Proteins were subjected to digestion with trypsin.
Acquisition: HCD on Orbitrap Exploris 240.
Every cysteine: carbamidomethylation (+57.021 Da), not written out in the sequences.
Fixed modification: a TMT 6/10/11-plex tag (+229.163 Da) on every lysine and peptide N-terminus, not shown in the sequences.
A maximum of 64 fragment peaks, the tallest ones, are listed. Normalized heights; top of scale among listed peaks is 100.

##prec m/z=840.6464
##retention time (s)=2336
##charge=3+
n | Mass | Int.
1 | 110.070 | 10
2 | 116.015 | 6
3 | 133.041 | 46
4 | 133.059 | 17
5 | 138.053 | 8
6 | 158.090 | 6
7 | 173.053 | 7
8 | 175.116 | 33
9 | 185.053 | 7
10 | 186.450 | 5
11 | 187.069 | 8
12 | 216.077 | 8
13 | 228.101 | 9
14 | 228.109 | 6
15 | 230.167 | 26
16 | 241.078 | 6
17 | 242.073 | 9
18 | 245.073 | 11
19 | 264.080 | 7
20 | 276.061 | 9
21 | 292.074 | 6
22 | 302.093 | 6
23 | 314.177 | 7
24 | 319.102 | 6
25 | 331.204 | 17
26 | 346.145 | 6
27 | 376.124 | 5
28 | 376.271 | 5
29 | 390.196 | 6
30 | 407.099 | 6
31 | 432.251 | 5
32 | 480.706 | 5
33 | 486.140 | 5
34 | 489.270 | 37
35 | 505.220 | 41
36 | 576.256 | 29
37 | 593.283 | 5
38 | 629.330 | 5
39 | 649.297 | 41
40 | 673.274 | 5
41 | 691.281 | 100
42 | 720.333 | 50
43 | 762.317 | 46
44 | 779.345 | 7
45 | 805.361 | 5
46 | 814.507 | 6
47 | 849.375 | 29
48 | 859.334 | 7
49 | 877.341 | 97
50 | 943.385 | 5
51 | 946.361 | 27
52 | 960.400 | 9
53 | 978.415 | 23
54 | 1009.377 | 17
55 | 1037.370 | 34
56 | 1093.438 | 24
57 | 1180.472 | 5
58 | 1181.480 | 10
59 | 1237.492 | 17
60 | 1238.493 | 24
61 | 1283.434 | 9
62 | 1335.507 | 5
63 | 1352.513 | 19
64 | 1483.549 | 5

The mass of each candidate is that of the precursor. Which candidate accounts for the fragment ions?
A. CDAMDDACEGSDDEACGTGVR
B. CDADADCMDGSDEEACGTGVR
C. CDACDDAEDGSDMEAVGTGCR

CDADADCMDGSDEEACGTGVR, candidate B. Totals of matched b and y ions: 11 for A, 20 for B and 8 for C.

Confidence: very high, 99%
Fragment assignments: 133.041: imm. C(cam) | 158.090: y1-NH3 | 173.053: DG internal | 175.116: y1 | 187.069: DA internal | 230.167: whole tag | 245.073: DE internal | 264.080: CM-CO internal | 276.061: DC internal | 292.074: CM internal | 302.093: DAD internal | 314.177: y3-NH3 | 319.102: CGT internal | 331.204: y3 | 376.124: CGTG internal | 390.196: b1 | 407.099: DCM internal | 432.251: y4 | 480.706: y9-H2O²⁺ | 489.270: y5 | 505.220: b2 | 576.256: b3 | 649.297: y6 | 673.274: b4-H2O | 691.281: b4 | 720.333: y7 | 762.317: b5 | 849.375: y8 | 859.334: b6-H2O | 877.341: b6 | 960.400: y9-H2O | 978.415: y9 | 1009.377: a7 | 1037.370: b7 | 1093.438: y10 | 1180.472: y11 | 1237.492: y12 | 1238.493: y12 iso1 | 1283.434: b9 | 1352.513: y13 | 1483.549: y14